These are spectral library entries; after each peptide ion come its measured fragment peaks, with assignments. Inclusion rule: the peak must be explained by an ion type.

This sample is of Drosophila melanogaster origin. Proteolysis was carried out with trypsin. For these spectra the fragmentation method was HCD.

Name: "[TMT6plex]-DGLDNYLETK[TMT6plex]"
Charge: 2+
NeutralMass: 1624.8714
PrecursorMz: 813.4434
masses: [136.076,230.077,230.170,345.197,374.224,376.276,402.218,477.323,487.307,515.302,588.357,606.365,630.330,744.373,879.441,907.437,1132.534,1149.563]
heights: [17,8,100,41,11,18,35,23,24,11,5,11,60,40,17,11,5,6]
label: ["imm. Y","int. DN","whole tag","b1","a2","y1","b2","y2","a3","b3","y3-H2O","y3","b4","b5","a6","b6","b8-NH3","b8"]
Estimated probability: 0.99

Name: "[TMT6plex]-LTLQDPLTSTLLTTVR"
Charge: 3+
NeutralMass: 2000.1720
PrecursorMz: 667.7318
masses: [175.119,183.150,211.145,215.140,230.171,312.192,343.255,444.303,476.284,557.388,589.368,685.446,702.451,800.474,803.504,890.532,991.582]
heights: [47,21,10,13,39,8,16,34,17,30,27,21,14,100,9,17,35]
label: ["y1","int. PL-CO","int. PL","int. TL","whole tag","int. PLT","b1","b2","y4","b3","y5","b4","y6","b5","y7","y8","y9"]
Estimated probability: 0.99

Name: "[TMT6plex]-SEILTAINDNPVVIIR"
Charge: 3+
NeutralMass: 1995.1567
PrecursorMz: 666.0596
masses: [158.092,169.134,175.119,197.128,213.160,230.077,230.171,271.177,288.203,296.197,317.203,401.287,409.280,418.250,446.244,500.356,531.334,559.329,644.421,672.413,696.477,755.450,773.459,810.519,826.492]
heights: [7,18,56,30,7,23,24,16,16,28,18,12,8,21,83,20,22,100,8,38,31,47,31,10,8]
label: ["y1-NH3","int. PV-CO","y1","int. PV","int. VI","int. ND","whole tag","y2-NH3","y2","int. PVV","b1","y3","int. PVVI","a2","b2","y4","a3","b3","a4","b4","y6","b5-H2O","b5","y7","b6-H2O"]
Estimated probability: 0.99